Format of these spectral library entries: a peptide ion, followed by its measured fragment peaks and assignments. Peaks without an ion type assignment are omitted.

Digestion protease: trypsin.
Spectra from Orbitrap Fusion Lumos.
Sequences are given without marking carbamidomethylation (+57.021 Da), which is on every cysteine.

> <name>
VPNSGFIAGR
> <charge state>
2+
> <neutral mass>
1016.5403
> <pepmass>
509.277
> 120.081:3 "imm. F"
> 158.092:2 "y1-17"
> 169.133:9 "a2"
> 175.119:7 "y1"
> 184.108:5 "internal PN-28"
> 197.128:6 "b2"
> 202.083:2 "internal NS"
> 212.103:20 "internal PN"
> 215.114:1 "y2-17"
> 232.141:5 "y2"
> 292.129:2 "internal SGF"
> 299.136:8 "internal PNS"
> 303.178:14 "y3"
> 356.157:1 "internal PNSG"
> 406.172:2 "internal NSGF"
> 416.262:19 "y4"
> 503.227:2 "internal PNSGF"
> 563.329:14 "y5"
> 616.312:1 "internal PNSGFI"
> 620.351:32 "y6"
> 689.373:4 "y7-18"
> 707.383:74 "y7"
> 803.415:7 "y8-18"
> 804.403:16 "y8-17"
> 821.427:100 "y8"
> 900.471:20 "y9-18"
> 901.455:17 "y9-17"
> 918.481:99 "y9"
ID confidence: 99%

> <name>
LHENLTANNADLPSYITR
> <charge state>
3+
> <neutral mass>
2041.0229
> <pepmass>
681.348
> 173.091:3 "internal TA"
> 175.118:7 "y1"
> 185.091:2 "internal PS"
> 187.144:3 "internal LT-28"
> 197.128:2 "internal LT-18"
> 215.138:3 "internal LT"
> 251.150:9 "b2"
> 287.135:2 "internal TAN"
> 330.145:2 "internal PSY-18"
> 348.154:4 "internal PSY"
> 371.165:5 "internal ANNA"
> 380.192:5 "b3"
> 389.249:2 "y3"
> 494.235:9 "b4"
> 552.313:5 "y4"
> 562.286:2 "internal PSYIT"
> 607.317:11 "b5"
> 639.346:15 "y5"
> 690.357:5 "b6-18"
> 708.367:5 "b6"
> 718.380:14 "y6-18"
> 719.375:5 "y6-17"
> 736.398:100 "y6"
> 751.409:2 "a7"
> 761.394:4 "b7-18"
> 779.404:7 "b7"
> 849.478:29 "y7"
> 893.447:7 "b8"
> 964.509:34 "y8"
> 1007.494:8 "b9"
> 1035.544:6 "y9"
> 1193.553:8 "b11"
ID confidence: 99%

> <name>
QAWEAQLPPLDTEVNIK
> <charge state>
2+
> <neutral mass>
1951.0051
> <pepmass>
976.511
> 159.091:15 "imm. W"
> 182.092:5 "b2-18"
> 258.123:5 "internal AW"
> 311.134:5 "internal EAQ-18"
> 316.129:13 "internal WE"
> 326.173:4 "internal PLD"
> 329.145:4 "internal EAQ"
> 369.156:14 "b3-17"
> 374.238:5 "y3"
> 386.182:9 "b3"
> 387.167:8 "internal AWE"
> 423.225:15 "internal PPLD"
> 497.214:9 "b4-18"
> 498.198:14 "b4-17"
> 515.223:8 "b4"
> 568.250:4 "b5-18"
> 586.258:4 "b5"
> 653.313:20 "internal PPLDTE"
> 655.328:4 "internal PLDTEV"
> 696.311:8 "b6-18"
> 703.401:9 "y6"
> 714.326:5 "b6"
> 1028.558:13 "y9"
> 1107.603:5 "y10-18"
> 1108.588:10 "y10-17"
> 1125.614:100 "y10"
> 1238.697:7 "y11"
> 1349.720:4 "y12-17"
ID confidence: 99%

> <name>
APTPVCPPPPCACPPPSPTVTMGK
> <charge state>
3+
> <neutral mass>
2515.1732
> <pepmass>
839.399
> 195.112:4 "internal PP"
> 204.134:5 "y2"
> 264.133:3 "internal PPS-18"
> 270.145:4 "b3"
> 282.145:3 "internal PPS"
> 335.172:6 "y3"
> 355.143:4 "internal CPP"
> 357.157:6 "internal PVC"
> 379.196:4 "internal PPPS"
> 426.180:5 "internal PPCA"
> 436.222:10 "y4"
> 466.264:4 "b5"
> 480.244:6 "internal PPSPT"
> 535.287:8 "y5"
> 549.249:5 "internal PPPPC"
> 579.311:5 "internal PPSPTV"
> 586.210:4 "internal PPCAC"
> 620.285:8 "internal PPPPCA"
> 626.295:37 "b6"
> 683.259:4 "internal PPPCAC"
> 723.346:65 "b7"
> 733.389:28 "y7"
> 792.408:15 "a8"
> 820.404:58 "b8"
> 917.467:69 "b9"
> 1111.576:100 "y11"
> 1245.562:12 "b12"
> 1405.590:7 "b13"
ID confidence: 99%

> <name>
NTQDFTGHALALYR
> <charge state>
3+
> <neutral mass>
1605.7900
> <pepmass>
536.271
> 136.074:9 "imm. Y"
> 157.134:14 "internal AL-28"
> 175.119:26 "y1"
> 185.128:6 "internal AL"
> 188.103:15 "a2"
> 198.088:5 "b2-18"
> 216.098:12 "b2"
> 244.093:6 "internal QD"
> 321.156:7 "y2-17"
> 338.183:8 "y2"
> 450.758:13 "y8^2+"
> 451.263:17 "y3"
> 522.304:42 "y4"
> 632.335:38 "y11^2+"
> 635.388:64 "y5"
> 687.349:12 "y12-18^2+"
> 706.425:100 "y6"
> 900.506:45 "y8"
> 1001.549:67 "y9"
> 1148.620:40 "y10"
> 1245.641:11 "y11-18"
> 1374.686:61 "y12-17"
> 1391.703:9 "y12"
> 1414.670:6 "b13-18"
ID confidence: 99%